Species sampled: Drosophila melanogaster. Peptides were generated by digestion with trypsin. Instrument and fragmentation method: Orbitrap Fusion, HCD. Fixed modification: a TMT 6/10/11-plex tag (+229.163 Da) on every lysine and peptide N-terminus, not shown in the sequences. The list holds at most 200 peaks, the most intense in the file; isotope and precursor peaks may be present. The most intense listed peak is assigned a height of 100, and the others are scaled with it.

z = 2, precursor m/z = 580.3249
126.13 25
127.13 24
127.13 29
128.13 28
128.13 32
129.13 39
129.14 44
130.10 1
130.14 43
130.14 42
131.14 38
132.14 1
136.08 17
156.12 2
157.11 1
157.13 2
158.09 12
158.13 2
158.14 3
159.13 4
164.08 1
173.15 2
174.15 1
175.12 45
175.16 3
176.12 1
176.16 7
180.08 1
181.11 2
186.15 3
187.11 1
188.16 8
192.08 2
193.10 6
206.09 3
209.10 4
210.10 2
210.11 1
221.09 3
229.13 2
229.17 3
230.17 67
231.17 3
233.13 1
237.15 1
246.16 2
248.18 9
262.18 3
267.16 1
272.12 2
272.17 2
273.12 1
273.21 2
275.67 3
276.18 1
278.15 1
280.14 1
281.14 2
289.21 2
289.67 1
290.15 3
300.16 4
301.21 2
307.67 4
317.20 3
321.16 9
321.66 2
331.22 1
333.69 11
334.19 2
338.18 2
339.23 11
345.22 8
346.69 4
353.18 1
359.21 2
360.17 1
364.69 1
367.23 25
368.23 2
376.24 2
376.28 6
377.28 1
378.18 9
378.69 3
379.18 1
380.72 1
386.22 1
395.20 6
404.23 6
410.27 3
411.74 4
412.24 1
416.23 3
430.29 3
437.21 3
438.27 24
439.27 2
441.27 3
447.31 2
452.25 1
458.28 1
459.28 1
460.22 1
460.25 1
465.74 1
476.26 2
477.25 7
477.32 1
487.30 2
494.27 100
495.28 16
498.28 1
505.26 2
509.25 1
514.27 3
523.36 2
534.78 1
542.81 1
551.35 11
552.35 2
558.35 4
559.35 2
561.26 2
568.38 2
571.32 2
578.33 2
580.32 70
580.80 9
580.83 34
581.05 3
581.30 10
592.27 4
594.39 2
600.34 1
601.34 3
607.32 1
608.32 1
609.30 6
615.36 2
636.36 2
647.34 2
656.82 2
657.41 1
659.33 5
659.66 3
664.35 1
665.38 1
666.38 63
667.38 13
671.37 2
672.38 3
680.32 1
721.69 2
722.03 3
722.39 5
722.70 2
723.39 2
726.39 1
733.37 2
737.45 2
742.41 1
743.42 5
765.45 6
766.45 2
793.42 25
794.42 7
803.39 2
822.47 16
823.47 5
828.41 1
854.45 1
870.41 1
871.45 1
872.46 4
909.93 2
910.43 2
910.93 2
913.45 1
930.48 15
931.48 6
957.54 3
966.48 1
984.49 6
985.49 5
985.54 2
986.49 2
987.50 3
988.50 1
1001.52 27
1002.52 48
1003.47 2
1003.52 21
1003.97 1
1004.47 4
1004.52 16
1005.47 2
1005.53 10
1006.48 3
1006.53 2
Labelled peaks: {"175.12": "y1 +R", "338.18": "y2 +Y", "395.20": "y3 +G", "494.27": "y4 +V", "609.30": "y5 +D", "722.39": "y6 +I", "793.42": "y7 +A", "367.23": "b1 +H", "438.27": "b2 +A", "551.35": "b3 +I", "666.38": "b4 +D", "333.69": "b4^2", "765.45": "b5 +V", "822.47": "b6 +G", "411.74": "b6^2", "985.54": "b7 +Y", "157.11": "y1-H2O", "158.09": "y1-NH3", "321.16": "y2-NH3", "378.18": "y3-NH3", "476.26": "y4-H2O", "477.25": "y4-NH3", "592.27": "y5-NH3", "353.18": "y6-NH3^2", "339.23": "a1", "410.27": "a2", "523.36": "a3", "737.45": "a5", "957.54": "a7", "571.32": "precursor-H2O^2", "580.32": "precursor^2", "193.10": "int(GY-CO)", "221.09": "int(GY)", "272.12": "int(DVG)", "300.16": "int(AID)", "136.08": "immonium Y", "230.17": "cleaved tag", "126.13": "tag reporter", "127.13": "tag reporter", "127.13": "tag reporter", "128.13": "tag reporter", "128.13": "tag reporter", "129.13": "tag reporter", "129.14": "tag reporter", "130.14": "tag reporter", "130.14": "tag reporter", "131.14": "tag reporter", "132.14": "tag reporter iso1", "176.12": "y1 iso1", "231.17": "cleaved tag iso1", "334.19": "b4^2 iso1", "368.23": "b1 iso1", "379.18": "y3-NH3 iso1", "412.24": "b6^2 iso1", "439.27": "b2 iso1", "495.28": "y4 iso1", "552.35": "b3 iso1", "580.83": "precursor^2 iso1", "667.38": "b4 iso1", "723.39": "y6 iso1", "766.45": "b5 iso1", "794.42": "y7 iso1", "823.47": "b6 iso1"}
Best hit: HAIDVGYR
Probability: 50%
Alternatives: HALDVGYR (prob. 50%)
Probable second peptide in the scan: ELEAAEDR (2+, m/z 581.30): y2 290.15, y5 561.26, b3 601.34, b4 672.38, b5 743.42, y7 803.39, b6 872.46